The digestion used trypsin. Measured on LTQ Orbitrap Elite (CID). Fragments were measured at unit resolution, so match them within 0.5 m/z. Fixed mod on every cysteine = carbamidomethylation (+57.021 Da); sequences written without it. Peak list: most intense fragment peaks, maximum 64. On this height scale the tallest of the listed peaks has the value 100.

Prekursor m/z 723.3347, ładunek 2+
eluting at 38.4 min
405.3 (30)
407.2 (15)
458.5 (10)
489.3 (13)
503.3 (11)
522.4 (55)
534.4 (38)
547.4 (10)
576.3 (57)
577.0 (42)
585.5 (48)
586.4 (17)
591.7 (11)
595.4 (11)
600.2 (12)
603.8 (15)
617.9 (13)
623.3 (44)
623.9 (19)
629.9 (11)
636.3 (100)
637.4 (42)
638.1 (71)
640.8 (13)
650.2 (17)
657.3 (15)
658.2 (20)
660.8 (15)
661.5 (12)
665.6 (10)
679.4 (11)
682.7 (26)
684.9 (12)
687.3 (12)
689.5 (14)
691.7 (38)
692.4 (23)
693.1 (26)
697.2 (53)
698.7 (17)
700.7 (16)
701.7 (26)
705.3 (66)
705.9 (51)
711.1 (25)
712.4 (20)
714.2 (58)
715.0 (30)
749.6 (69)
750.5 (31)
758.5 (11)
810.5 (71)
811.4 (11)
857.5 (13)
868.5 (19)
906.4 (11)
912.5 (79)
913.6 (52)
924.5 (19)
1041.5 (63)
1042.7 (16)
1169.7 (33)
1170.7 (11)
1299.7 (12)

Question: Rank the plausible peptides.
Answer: FEQEYLNDM[+15.9949]IK [very likely, 85%]; FEQEYLNDLM[+15.9949]K [long shot, 5%]
Another sequence also explains some of the peaks.

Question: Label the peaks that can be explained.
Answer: 405.3 -> b3 | 407.2 -> y3 | 522.4 -> y4 | 534.4 -> b4 | 585.5 -> y9++ | 636.3 -> y5 | 637.4 -> y5 isotope | 650.2 -> y10++ | 679.4 -> b5-H2O | 697.2 -> b5 | 714.2 -> prec-H2O++ | 749.6 -> y6 | 750.5 -> y6 isotope | 810.5 -> b6 | 811.4 -> b6 isotope | 906.4 -> b7-H2O | 912.5 -> y7 | 913.6 -> y7 isotope | 924.5 -> b7 | 1041.5 -> y8 | 1042.7 -> y8 isotope | 1169.7 -> y9 | 1170.7 -> y9 isotope | 1299.7 -> b10

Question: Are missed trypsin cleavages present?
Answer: There are none.